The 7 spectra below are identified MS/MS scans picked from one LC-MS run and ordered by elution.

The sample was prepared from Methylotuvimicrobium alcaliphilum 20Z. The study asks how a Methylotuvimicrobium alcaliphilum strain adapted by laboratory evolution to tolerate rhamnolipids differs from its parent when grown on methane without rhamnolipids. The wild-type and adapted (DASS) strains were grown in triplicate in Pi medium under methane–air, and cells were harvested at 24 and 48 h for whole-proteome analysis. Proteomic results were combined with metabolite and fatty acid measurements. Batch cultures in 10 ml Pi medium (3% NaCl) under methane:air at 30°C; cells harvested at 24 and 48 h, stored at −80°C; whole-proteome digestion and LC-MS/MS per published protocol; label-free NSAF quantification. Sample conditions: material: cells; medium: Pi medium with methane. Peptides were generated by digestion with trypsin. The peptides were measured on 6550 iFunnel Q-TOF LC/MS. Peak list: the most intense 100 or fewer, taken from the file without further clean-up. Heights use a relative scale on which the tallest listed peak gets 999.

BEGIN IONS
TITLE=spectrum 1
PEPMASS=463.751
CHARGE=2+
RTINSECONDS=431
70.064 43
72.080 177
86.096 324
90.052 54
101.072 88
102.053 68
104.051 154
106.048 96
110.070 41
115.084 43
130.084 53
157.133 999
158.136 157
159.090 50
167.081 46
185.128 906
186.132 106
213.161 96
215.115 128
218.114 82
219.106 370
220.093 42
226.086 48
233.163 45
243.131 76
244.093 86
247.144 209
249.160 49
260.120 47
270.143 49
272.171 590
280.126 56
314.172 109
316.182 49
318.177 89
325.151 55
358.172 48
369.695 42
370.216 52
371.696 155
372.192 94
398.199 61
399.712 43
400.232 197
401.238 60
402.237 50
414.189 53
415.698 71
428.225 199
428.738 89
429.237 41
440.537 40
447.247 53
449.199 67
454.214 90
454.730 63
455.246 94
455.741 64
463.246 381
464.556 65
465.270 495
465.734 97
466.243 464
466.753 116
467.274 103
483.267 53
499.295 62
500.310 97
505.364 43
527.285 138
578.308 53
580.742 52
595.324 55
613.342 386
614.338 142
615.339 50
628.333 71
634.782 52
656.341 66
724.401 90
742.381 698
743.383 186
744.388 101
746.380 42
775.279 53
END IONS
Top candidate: ALENVQPR
Estimated confidence: 90%
Fragment annotation: 70.06: imm. P; 72.08: imm. V; 86.10: imm. L/I; 101.07: imm. Q; 157.13: a(2); 158.14: a(2) M+1; 185.13: b(2); 186.13: b(2) M+1; 244.09: int(EN); 272.17: y(2); 314.17: b(3); 371.70: y(6)++; 400.23: y(3); 401.24: y(3) M+1; 455.25: parent-NH3++; 499.30: y(4); 527.29: b(5); 613.34: y(5); 742.38: y(6); 743.38: y(6) M+1; 744.39: y(6) M+2

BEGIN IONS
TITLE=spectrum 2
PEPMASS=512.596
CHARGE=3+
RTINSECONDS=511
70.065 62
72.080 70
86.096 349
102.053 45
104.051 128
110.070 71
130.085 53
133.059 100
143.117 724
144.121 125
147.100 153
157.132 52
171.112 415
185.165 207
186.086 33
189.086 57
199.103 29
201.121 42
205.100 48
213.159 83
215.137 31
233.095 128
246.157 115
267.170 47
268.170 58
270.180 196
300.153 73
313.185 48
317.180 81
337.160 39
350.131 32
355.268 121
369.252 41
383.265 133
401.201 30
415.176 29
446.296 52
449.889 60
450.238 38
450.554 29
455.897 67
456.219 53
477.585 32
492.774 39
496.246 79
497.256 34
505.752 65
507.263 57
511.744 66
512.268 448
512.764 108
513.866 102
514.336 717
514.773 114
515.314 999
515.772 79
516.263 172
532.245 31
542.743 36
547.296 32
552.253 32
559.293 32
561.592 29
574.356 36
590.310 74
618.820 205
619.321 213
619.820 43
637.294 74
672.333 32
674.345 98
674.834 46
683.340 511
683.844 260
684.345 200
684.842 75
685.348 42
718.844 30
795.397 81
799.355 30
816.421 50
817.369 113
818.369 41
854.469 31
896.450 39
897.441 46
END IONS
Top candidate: GLEGSTHGHDVISVK
Estimated confidence: 90%
Fragment annotation: 72.08: imm. V; 86.10: imm. L/I; 102.05: imm. E; 110.07: imm. H; 130.09: y(1)-NH3; 143.12: a(2); 144.12: a(2) M+1; 171.11: b(2); 215.14: y(4)-NH3++; 300.15: b(3); 446.30: y(4); 455.90: y(13)+++; 590.31: y(11)++; 618.82: y(12)++; 619.32: y(12)++ M+1; 619.82: y(12)++ M+2; 674.35: y(13)-H2O++; 674.83: y(13)-NH3++; 683.34: y(13)++; 683.84: y(13)++ M+1; 684.35: y(13)++ M+2; 684.84: y(13)++ M+3; 854.47: y(8)

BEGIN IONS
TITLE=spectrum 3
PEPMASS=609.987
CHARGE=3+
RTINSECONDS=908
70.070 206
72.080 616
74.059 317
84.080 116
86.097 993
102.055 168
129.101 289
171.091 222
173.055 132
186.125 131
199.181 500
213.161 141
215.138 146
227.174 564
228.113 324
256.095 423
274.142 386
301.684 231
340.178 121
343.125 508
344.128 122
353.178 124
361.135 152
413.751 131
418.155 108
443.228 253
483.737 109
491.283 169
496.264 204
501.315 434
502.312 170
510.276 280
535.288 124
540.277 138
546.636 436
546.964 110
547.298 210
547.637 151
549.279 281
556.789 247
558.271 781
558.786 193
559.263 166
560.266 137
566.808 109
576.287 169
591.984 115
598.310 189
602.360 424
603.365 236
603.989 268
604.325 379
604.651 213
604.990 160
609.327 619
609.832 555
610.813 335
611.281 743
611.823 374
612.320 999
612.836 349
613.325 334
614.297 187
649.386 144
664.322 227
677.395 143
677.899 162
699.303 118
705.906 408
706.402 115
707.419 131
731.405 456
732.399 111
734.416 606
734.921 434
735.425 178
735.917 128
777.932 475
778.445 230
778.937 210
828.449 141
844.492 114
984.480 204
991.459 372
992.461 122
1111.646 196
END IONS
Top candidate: GDTSGGGGKPAVLETGAVVR
Estimated confidence: 99%
Fragment annotation: 72.08: imm. V; 74.06: imm. T; 84.08: imm. K-NH3; 86.10: imm. L/I; 102.06: imm. E; 173.06: b(2); 186.13: int(GK); 213.16: int(VL); 256.10: b(3)-H2O; 301.68: y(6)++; 343.13: b(4)-H2O; 344.13: b(4)-H2O M+1; 361.14: b(4); 418.16: b(5); 483.74: b(12)-H2O++; 501.32: y(5); 540.28: b(13)-H2O++; 549.28: b(13)++; 602.36: y(6); 603.37: y(6) M+1; 603.99: parent-H2O+++; 604.33: parent-H2O+++ M+1; 664.32: b(15)++; 677.40: y(14)++; 677.90: y(14)++ M+1; 699.30: b(9)-H2O; 705.91: y(15)++; 706.40: y(15)++ M+1; 731.41: y(7); 734.42: y(16)++; 734.92: y(16)++ M+1; 735.43: y(16)++ M+2; 777.93: y(17)++; 828.45: y(18)++; 844.49: y(8); 984.48: b(12); 1111.65: y(11)

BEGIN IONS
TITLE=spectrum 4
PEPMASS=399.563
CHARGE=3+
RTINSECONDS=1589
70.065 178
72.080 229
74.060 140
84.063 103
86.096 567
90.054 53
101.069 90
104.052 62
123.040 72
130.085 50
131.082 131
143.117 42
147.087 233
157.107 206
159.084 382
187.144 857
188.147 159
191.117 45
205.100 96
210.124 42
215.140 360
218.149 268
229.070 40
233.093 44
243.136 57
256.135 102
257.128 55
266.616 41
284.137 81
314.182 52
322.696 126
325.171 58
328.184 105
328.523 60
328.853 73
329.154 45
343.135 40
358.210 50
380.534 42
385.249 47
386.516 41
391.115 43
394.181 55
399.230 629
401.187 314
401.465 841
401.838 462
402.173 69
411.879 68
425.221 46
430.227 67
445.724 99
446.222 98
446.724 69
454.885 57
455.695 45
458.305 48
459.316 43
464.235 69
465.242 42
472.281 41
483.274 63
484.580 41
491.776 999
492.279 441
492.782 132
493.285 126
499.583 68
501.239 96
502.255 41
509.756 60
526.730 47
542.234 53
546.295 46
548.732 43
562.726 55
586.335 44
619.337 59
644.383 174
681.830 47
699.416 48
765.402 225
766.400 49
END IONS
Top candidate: TLPWLRPDAK
Estimated confidence: 99%
Fragment annotation: 70.07: imm. P; 74.06: y(1)++; 86.10: imm. L/I; 130.09: y(1)-NH3; 187.14: a(2); 188.15: a(2) M+1; 215.14: b(2); 218.15: y(2); 430.23: y(4); 491.78: y(8)++; 492.28: y(8)++ M+1; 492.78: y(8)++ M+2; 493.29: y(8)++ M+3; 586.34: y(5); 699.42: y(6); 765.40: int(PWLRPD); 766.40: int(PWLRPD) M+1

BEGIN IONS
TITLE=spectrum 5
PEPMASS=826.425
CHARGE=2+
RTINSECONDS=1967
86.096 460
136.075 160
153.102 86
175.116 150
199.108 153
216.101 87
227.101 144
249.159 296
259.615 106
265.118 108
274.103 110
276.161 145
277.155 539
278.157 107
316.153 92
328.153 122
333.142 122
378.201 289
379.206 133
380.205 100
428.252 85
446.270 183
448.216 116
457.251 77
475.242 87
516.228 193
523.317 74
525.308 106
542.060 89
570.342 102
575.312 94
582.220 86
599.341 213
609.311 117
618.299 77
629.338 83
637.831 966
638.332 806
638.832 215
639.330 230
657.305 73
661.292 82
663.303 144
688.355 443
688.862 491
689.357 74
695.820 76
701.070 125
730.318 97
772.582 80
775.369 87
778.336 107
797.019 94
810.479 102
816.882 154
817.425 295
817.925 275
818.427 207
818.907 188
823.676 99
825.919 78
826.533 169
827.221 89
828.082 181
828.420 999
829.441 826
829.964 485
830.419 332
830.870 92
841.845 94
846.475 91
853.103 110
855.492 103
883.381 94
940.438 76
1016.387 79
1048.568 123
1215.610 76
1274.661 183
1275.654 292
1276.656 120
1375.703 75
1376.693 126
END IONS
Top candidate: IYTPETTSALEGITR
Estimated confidence: 99%
Fragment annotation: 86.10: imm. L/I; 136.08: imm. Y; 175.12: y(1); 199.11: int(TP); 227.10: int(PE); 249.16: a(2); 265.12: int(YT); 276.16: y(2); 277.16: b(2); 278.16: b(2) M+1; 378.20: b(3); 379.21: b(3) M+1; 446.27: y(4); 516.23: int(PETTS); 575.31: y(5); 637.83: y(12)++; 638.33: y(12)++ M+1; 638.83: y(12)++ M+2; 639.33: y(12)++ M+3; 688.36: y(13)++; 688.86: y(13)++ M+1; 817.43: parent-H2O++; 817.93: parent-H2O++ M+1; 818.43: parent-H2O++ M+2; 829.44: y(8)-NH3; 846.48: y(8); 1048.57: y(10); 1274.66: y(12); 1375.70: y(13); 1376.69: b(13)

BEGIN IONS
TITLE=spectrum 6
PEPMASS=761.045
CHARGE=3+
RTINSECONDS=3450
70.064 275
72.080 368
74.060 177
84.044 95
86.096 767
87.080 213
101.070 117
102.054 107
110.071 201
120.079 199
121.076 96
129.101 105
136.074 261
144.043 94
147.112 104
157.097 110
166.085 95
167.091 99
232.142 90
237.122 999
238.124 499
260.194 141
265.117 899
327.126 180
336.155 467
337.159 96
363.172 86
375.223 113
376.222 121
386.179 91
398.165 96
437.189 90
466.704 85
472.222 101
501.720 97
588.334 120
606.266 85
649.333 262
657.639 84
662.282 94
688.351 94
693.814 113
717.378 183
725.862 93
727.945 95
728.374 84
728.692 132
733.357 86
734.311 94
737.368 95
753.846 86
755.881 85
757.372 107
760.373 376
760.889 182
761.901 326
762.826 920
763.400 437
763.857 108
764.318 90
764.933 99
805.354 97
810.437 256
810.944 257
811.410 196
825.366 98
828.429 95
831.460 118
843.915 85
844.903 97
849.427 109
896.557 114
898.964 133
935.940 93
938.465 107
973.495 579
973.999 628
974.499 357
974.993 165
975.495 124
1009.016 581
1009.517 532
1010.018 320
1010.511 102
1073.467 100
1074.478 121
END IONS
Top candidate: TYAPNDPHLVDDLLEGGVDIK
Estimated confidence: 90%
Fragment annotation: 70.06: imm. P; 72.08: imm. V; 74.06: y(1)++; 84.04: imm. E-H2O; 86.10: imm. L/I; 102.05: imm. E; 110.07: imm. H; 129.10: y(1)-H2O; 136.07: imm. Y; 147.11: y(1); 157.10: int(GV); 237.12: a(2); 260.19: y(2); 265.12: b(2); 336.16: b(3); 337.16: b(3) M+1; 375.22: y(3); 398.17: int(APND); 588.33: y(6); 649.33: y(18)+++; 662.28: b(6); 717.38: y(7); 810.44: y(15)++; 810.94: y(15)++ M+1; 973.50: y(18)++; 974.00: y(18)++ M+1; 974.50: y(18)++ M+2; 974.99: y(18)++ M+3; 1009.02: y(19)++; 1009.52: y(19)++ M+1; 1010.02: y(19)++ M+2; 1010.51: y(19)++ M+3

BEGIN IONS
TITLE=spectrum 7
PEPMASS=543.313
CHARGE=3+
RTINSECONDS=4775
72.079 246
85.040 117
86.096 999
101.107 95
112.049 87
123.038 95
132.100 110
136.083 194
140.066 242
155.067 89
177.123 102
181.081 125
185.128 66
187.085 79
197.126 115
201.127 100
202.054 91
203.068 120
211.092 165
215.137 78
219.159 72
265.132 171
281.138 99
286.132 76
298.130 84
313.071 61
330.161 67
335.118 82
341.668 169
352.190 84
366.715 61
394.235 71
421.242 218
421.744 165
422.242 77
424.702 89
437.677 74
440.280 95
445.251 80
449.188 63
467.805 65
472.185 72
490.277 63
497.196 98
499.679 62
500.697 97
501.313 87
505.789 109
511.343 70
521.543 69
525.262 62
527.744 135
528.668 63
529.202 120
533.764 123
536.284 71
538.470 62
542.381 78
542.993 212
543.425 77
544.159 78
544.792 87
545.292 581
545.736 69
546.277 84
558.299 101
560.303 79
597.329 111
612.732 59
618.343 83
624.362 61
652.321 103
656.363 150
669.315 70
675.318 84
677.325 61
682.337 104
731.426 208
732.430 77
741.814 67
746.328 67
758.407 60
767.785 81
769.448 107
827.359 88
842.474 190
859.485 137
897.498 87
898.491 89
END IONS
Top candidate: LNVDTIIQLGAELTK
Estimated confidence: 90%
Fragment annotation: 72.08: imm. V; 86.10: imm. L/I; 101.11: imm. K; 421.24: y(8)-H2O++; 421.74: y(8)-H2O++ M+1; 422.24: y(8)-H2O++ M+2; 525.26: b(5)-H2O; 618.34: y(6); 656.36: b(6); 731.43: y(7); 732.43: y(7) M+1; 769.45: b(7); 859.49: y(8); 897.50: b(8)